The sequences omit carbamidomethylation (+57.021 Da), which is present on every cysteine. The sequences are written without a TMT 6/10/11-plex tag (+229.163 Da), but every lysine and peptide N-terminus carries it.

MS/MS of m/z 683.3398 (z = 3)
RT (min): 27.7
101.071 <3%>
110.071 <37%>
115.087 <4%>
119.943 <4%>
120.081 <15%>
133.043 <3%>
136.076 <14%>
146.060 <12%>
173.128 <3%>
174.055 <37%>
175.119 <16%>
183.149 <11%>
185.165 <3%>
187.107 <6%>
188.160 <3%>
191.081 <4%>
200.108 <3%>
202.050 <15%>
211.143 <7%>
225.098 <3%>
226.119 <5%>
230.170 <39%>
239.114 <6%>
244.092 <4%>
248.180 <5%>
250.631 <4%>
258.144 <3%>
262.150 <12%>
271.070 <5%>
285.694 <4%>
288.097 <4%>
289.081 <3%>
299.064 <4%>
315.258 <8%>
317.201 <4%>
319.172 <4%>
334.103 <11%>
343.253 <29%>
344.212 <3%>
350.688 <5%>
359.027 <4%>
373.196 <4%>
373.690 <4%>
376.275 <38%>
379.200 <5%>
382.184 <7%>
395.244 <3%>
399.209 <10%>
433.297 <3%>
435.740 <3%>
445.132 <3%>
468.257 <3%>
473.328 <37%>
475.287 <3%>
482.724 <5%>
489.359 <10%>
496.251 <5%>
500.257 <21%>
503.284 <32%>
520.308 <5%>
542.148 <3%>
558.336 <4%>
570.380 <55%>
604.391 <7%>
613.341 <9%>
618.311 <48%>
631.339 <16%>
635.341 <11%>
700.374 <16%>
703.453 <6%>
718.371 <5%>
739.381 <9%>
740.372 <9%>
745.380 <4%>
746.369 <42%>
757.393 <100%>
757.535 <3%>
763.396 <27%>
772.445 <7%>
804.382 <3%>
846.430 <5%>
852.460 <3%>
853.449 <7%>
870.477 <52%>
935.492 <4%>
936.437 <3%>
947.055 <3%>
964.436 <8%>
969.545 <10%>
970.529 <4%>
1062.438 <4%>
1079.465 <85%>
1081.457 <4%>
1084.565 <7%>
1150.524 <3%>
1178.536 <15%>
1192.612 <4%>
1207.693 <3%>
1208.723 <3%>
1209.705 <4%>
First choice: ICDQW[Dioxidation]DVLGSLTHSR (90%)
Molecular formula: C84[13C]4H139N24[15N]O29S | Precursor mass error: -1.0 ppm | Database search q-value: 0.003 | Measured neutral mass: 2046.998 Da
Fragment annotation: {"101.071": "imm(Q)", "110.071": "imm(H)", "133.043": "imm(C(cam))", "175.119": "y1", "200.108": "y3^2", "225.098": "internal-HS", "230.170": "whole tag", "239.114": "internal-TH", "244.092": "internal-DQ", "250.631": "y4^2", "258.144": "internal-LGS", "262.150": "y2", "315.258": "a1", "334.103": "internal-W[Dioxidation]D", "343.253": "b1", "350.688": "y6^2", "379.200": "y7^2", "382.184": "y3-NH3", "399.209": "y3", "435.740": "y8^2", "475.287": "a2", "500.257": "y4", "503.284": "b2", "613.341": "y5", "618.311": "b3", "700.374": "y6", "718.371": "a4", "739.381": "y7-H2O", "740.372": "y7-NH3", "746.369": "b4", "757.393": "y7", "852.460": "y8-H2O", "853.449": "y8-NH3", "870.477": "y8", "936.437": "a5", "964.436": "b5", "969.545": "y9", "1062.438": "b6-NH3", "1079.465": "b6", "1084.565": "y10", "1178.536": "b7"}

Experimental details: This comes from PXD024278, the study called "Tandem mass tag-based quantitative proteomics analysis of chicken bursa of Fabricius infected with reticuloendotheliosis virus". The biological material was derived from Gallus gallus. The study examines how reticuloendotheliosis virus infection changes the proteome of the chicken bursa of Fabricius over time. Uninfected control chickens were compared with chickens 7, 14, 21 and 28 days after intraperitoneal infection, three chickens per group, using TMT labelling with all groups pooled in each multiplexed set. Sample conditions: strain: specific-pathogen-free chicken; material: bursa of Fabricius; fraction: 8. Peptides were produced with trypsin as the protease. Acquisition details: instrument Q Exactive Plus, fragmentation HCD.